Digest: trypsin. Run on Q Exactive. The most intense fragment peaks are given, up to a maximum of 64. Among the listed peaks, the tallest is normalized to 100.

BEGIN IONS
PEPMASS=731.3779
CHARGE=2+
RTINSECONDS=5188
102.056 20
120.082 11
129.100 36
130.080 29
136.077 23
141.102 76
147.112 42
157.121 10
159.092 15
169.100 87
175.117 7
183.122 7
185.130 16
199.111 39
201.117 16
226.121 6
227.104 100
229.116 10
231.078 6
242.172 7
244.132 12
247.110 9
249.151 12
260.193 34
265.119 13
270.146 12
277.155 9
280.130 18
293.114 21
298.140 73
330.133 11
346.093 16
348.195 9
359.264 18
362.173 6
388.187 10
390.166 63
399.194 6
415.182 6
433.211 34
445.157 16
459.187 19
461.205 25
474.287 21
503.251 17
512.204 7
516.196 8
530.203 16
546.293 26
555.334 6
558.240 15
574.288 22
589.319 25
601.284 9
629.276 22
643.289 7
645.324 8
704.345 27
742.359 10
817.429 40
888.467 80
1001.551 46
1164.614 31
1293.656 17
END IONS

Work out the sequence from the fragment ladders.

The 2+ precursor at m/z 731.3779 corresponds to a neutral mass of 1460.741 Da.

y series, read from the C-terminus, starting from water plus a proton (19.018):
y1 147.112: +128.094 = K
y3 359.264: +212.152 = perhaps L/I + V (order unknown)
y4 474.287: +115.023 = D
y5 589.319: +115.032 = D
y6 704.345: +115.026 = D
y7 817.429: +113.084 = L/I
y8 888.467: +71.038 = A
y9 1001.551: +113.084 = L/I
y10 1164.614: +163.063 = Y
y11 1293.656: +129.042 = E
End of the y ladder to MH+: 168.09 = perhaps A + P (order unknown)

We read the b series from the N-terminus, starting from a proton (1.007):
b 298.140: +297.133 = a gap (residues unknown)
b 461.205: +163.065 = Y
b 574.288: +113.083 = L/I
b 645.324: +71.036 = A

What the steps support is [gap 168.09]EYLALDDD[gap 212.152]K; they leave the rest open. L = Leu or Ile.

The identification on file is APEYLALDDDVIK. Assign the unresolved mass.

Gap 168.09 -> AP (168.090)
Gap 212.152 -> VI (212.152)
The peptide's calculated mass is 1460.740 Da.

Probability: 0.99
Ions assigned: 147.112 [y1] | 359.264 [y3] | 474.287 [y4] | 589.319 [y5] | 704.345 [y6] | 817.429 [y7] | 888.467 [y8] | 1001.551 [y9] | 1164.614 [y10] | 1293.656 [y11] | 298.140 [b3] | 461.205 [b4] | 574.288 [b5] | 645.324 [b6] | 129.100 [y1-H2O] | 280.130 [b3-H2O] | 141.102 [a2] | 270.146 [a3] | 433.211 [a4] | 546.293 [a5] | 185.130 [LA internal] | 227.104 [PE internal] | 265.119 [EY-CO internal] | 277.155 [YL internal] | 293.114 [EY internal] | 390.166 [PEY internal] | 415.182 [ALDD internal] | 445.157 [DDDV internal] | 503.251 [PEYL internal] | 102.056 [E immonium] | 136.077 [Y immonium]